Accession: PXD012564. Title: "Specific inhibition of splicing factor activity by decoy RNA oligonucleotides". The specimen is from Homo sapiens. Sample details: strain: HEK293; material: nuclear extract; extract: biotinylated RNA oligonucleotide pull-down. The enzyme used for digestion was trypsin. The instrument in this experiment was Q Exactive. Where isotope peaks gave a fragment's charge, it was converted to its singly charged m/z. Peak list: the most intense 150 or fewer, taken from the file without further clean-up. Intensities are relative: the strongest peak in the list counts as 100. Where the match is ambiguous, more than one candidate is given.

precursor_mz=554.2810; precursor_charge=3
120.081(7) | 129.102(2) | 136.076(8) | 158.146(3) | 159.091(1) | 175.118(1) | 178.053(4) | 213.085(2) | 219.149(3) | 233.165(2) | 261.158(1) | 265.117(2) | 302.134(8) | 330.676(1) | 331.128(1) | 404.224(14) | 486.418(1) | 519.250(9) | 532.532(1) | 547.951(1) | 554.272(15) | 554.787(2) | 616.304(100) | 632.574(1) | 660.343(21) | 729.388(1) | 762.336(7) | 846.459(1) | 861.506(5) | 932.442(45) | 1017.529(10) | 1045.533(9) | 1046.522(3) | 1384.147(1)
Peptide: FDREVDIGIPDATGR, probability 90%
Mass error: -0.3 ppm
Bonds covered: 6 of 14
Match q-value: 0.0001
Assigned peaks: 175.118 -> y1 +R, 404.224 -> y4 +ATG, 519.250 -> y5 +D, 616.304 -> y6 +P, 729.388 -> y7 +I, 762.336 -> b6, 932.442 -> b8 +IG, 1045.533 -> b9 +I, 1017.529 -> a9, 213.085 -> int PD, 120.081 -> immonium F